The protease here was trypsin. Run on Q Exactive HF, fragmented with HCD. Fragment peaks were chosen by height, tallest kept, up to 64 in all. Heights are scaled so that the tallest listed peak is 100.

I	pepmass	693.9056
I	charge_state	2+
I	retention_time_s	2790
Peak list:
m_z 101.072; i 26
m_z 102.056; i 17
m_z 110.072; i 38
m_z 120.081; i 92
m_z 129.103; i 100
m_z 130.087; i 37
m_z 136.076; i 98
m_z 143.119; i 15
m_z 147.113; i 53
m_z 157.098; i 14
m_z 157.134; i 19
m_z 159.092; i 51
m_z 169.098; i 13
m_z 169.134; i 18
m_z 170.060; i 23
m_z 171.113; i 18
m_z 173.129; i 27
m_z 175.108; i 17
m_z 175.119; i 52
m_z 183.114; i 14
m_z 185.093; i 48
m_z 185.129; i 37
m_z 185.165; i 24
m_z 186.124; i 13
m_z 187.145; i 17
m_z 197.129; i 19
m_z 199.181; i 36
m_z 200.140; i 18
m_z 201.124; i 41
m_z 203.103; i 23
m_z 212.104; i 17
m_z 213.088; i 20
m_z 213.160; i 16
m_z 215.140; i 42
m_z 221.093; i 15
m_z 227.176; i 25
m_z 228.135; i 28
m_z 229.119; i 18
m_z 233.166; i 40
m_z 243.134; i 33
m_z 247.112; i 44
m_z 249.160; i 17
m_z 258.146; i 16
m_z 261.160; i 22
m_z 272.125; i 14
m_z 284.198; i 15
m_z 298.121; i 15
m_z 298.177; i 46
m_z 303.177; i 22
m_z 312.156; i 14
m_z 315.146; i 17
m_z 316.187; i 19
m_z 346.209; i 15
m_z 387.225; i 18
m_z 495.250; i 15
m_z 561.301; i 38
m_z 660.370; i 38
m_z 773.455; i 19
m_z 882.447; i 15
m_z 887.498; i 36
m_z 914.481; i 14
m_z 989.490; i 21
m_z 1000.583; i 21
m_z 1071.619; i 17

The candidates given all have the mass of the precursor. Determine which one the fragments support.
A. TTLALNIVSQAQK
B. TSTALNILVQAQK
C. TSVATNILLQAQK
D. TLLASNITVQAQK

A

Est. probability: 99%
Assignments:
147.113: y1
346.209: y3
561.301: y5
660.370: y6
773.455: y7
887.498: y8
1000.583: y9
1071.619: y10
203.103: b2
316.187: b3
387.225: b4
129.103: y1-H2O
130.087: y1-NH3
258.146: y2-NH3
185.093: b2-H2O
298.177: b3-H2O
175.108: a2
101.072: Q immonium